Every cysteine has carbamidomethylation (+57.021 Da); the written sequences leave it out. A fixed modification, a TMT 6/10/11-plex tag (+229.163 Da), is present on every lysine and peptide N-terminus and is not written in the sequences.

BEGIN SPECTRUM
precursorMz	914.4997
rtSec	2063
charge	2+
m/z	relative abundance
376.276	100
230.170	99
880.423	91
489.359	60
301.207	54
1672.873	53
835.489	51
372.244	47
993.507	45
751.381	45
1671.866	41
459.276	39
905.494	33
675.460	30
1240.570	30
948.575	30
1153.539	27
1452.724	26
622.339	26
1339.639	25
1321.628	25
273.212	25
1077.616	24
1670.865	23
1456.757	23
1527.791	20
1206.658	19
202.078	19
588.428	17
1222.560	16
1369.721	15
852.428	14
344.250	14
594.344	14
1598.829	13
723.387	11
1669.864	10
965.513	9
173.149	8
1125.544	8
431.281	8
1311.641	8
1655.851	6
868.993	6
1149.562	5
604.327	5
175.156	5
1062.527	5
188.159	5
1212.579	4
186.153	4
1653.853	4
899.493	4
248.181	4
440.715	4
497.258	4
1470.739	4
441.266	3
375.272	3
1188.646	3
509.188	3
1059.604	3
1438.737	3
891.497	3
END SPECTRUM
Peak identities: 376.276: y(1) +K | 489.359: y(2) +I | 588.428: y(3) +V | 675.460: y(4) +S | 835.489: y(5) +C | 948.575: y(6) +I | 1077.616: y(7) +E | 1206.658: y(8) +E | 1369.721: y(9) +Y | 1456.757: y(10) +S | 1527.791: y(11) +A | 301.207: b(1) +A | 372.244: b(2) +A | 459.276: b(3) +S | 622.339: b(4) +Y | 751.381: b(5) +E | 880.423: b(6) +E | 993.507: b(7) +I | 1153.539: b(8) +C | 1240.570: b(9) +S | 1339.639: b(10) +V | 1452.724: b(11) +I | 1059.604: y(7)-18 | 1188.646: y(8)-18 | 1438.737: y(10)-18 | 441.266: b(3)-18 | 604.327: b(4)-18 | 1222.560: b(9)-18 | 1321.628: b(10)-18 | 273.212: a(1) | 344.250: a(2) | 431.281: a(3) | 594.344: a(4) | 723.387: a(5) | 852.428: a(6) | 965.513: a(7) | 1125.544: a(8) | 1212.579: a(9) | 1311.641: a(10) | 905.494: parent-18^2+ | 509.188: SYEE internal | 230.170: cleaved tag
Peptide candidates:
1. AASYEEICSVIK (confidence 99%)
Modified residues: only the fixed ones
Formula: C75[13C]8H136N16[15N]2O25S
Monoisotopic mass: 1826.9854 Da
Explained intensity: 83%
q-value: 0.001
Precursor neutral mass: 1826.985 Da

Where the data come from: In terms of species, the sample is from Chryseobacterium sp. P567. The sample: strain: WX1; material: cells; time: 24 h; medium: doxycycline degradation medium. The peptides come from proteins digested with trypsin. Fragmentation: HCD; instrument: Orbitrap Exploris 480.